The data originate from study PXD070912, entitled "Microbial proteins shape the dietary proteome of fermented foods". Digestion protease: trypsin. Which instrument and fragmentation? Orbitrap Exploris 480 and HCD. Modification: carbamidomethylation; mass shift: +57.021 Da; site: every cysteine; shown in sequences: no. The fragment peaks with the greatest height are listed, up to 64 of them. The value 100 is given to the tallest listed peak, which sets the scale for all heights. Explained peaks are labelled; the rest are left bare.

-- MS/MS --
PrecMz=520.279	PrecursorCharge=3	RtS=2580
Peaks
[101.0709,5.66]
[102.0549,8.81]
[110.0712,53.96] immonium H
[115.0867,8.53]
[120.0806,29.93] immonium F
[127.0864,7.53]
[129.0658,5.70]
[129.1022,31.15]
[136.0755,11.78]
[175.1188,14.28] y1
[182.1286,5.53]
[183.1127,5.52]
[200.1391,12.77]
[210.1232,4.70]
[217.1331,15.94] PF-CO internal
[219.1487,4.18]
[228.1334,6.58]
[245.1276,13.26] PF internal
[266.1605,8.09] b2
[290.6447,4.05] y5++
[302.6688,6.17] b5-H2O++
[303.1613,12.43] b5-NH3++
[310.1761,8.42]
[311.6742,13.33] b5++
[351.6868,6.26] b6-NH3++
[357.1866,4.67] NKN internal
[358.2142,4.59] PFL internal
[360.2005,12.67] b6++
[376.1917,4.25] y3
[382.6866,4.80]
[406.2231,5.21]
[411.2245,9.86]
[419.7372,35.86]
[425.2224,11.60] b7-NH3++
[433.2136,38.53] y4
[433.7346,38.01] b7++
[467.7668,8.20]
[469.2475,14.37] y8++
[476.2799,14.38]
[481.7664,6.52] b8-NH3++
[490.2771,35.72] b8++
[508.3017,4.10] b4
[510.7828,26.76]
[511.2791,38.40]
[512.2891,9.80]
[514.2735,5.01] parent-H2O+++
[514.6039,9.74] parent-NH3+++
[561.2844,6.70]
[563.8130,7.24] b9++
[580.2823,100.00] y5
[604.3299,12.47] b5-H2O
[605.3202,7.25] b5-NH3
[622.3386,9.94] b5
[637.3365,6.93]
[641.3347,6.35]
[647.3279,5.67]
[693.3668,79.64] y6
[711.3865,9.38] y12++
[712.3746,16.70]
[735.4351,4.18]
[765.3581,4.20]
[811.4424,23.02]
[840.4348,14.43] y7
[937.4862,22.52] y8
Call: HKNKNPFLFGSNR (secure, 99%)
Modified residues: none; Backbone bonds with an ion: 10 of 12; Precursor neutral mass: 1557.815 Da